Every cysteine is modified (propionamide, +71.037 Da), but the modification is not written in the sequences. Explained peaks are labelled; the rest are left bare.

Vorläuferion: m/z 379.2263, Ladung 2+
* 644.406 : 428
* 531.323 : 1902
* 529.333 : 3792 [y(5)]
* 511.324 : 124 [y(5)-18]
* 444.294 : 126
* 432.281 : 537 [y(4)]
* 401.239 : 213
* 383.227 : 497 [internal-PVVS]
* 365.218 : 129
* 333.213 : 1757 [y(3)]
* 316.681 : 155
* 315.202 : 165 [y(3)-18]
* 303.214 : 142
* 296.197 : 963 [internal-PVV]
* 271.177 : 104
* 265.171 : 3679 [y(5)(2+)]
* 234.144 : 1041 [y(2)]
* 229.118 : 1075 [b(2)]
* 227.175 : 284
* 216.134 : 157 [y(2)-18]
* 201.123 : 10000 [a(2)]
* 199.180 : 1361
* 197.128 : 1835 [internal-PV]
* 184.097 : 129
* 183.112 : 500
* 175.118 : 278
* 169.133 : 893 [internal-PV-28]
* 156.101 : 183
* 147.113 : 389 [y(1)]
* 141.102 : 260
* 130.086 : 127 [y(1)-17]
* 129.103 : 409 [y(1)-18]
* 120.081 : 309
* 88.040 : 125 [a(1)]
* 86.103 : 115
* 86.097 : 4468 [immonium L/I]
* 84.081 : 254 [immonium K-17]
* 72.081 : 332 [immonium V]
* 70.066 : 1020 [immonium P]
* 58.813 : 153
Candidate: DLPVVSK
Chance of being right: 99%
Theoretical neutral mass: 756.4382 Da
Intensity explained: 83%
Cleavages seen: 5 of 6
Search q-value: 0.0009
Protein match: Epoxide hydrolase 2 (EPHX2, F6QS88)
Neutral mass: 756.438 Da
Stretches of unproven order: D1-L2

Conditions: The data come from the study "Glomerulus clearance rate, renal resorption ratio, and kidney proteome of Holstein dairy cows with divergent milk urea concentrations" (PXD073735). The material is from Bos taurus. Conditions of this sample: strain: German Holstein; material: kidney cortex and medulla; medium: total mixed ration, 15% crude protein. Cleavage enzyme: trypsin. Spectrometer: Q Exactive HF.